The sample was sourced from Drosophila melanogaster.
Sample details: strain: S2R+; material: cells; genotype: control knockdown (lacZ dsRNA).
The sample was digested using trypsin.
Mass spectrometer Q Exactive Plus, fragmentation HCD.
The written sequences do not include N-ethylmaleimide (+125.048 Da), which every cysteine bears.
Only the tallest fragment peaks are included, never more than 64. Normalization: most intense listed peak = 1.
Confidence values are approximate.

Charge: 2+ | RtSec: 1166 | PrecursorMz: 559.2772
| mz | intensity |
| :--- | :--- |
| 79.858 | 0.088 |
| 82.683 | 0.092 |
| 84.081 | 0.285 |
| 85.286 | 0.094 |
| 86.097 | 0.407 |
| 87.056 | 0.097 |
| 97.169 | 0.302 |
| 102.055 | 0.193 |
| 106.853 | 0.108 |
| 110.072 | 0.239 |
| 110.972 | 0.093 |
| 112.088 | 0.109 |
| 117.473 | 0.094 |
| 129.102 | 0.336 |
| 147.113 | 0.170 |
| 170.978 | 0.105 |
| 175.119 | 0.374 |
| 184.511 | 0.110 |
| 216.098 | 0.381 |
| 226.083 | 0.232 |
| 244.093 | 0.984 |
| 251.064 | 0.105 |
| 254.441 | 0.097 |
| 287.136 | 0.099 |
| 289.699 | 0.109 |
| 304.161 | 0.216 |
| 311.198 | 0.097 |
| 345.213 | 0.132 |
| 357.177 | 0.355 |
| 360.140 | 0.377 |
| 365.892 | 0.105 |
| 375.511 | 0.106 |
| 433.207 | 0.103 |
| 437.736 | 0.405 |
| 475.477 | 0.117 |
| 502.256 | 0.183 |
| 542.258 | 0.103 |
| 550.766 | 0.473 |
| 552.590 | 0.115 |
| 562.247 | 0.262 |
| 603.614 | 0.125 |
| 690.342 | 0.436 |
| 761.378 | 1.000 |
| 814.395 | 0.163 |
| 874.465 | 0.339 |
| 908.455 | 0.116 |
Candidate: NEIAKEEER [very strong, 99%]
Modifications: none
Chemical formula: C45H76N14O19
Calculated mass: 1116.5411 Da
Share of listed intensity explained: 67%
Bonds covered: 8 of 8
Order not fixed by the main ion series: none
Labelled peaks: 175.12 -> y1, 304.16 -> y2, 433.21 -> y3, 562.25 -> y4, 690.34 -> y5, 761.38 -> y6, 874.47 -> y7, 437.74 -> y7++, 502.26 -> y8++, 244.09 -> b2, 357.18 -> b3, 814.40 -> b7, 287.14 -> y2-NH3, 226.08 -> b2-H2O, 87.06 -> a1, 216.10 -> a2, 550.77 -> parent-NH3++, 84.08 -> imm. K-NH3, 86.10 -> imm. L/I, 102.06 -> imm. E, 112.09 -> imm. R-NH3